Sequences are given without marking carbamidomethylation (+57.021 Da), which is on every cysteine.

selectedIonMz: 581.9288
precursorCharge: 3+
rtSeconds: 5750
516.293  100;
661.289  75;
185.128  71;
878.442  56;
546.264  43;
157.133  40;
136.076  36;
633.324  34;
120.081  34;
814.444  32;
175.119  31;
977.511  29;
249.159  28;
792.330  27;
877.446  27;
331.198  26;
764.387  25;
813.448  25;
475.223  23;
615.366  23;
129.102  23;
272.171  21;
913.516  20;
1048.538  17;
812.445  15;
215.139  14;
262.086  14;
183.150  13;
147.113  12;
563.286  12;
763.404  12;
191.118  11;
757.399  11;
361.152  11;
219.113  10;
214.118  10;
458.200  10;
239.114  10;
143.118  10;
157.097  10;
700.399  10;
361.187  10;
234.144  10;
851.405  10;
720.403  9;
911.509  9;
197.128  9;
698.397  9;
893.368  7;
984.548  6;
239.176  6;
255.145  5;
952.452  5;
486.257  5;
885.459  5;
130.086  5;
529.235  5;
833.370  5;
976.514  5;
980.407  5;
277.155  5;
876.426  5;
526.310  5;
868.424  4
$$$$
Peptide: KLEDFMSTMDANGER [99%]
Mods: none
Theoretical neutral mass: 1742.7604 Da
Mass error: +2.4 ppm
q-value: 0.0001
Protein: Spectrin beta chain (Sptbn2, Q68FG2)
Location: 1213-1227
Identified fragments: 661.289 (y6), 546.264 (y5), 633.324 (b5), 120.081 (imm(F)), 175.119 (y1), 792.330 (y7), 475.223 (y4), 458.200 (y4-17), 361.187 (y3), 851.405 (b7), 893.368 (y8), 952.452 (b8), 486.257 (b4), 529.235 (y5-17), 980.407 (y9)

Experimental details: The sample was prepared from Mus musculus. Recorded for this sample: material: whole brain lysate immunoprecipitate; treatment: control IgG IP; extract: gel plug in-gel tryptic digest. Proteolytic enzyme: trypsin. Instrument for these spectra: Q Exactive Plus.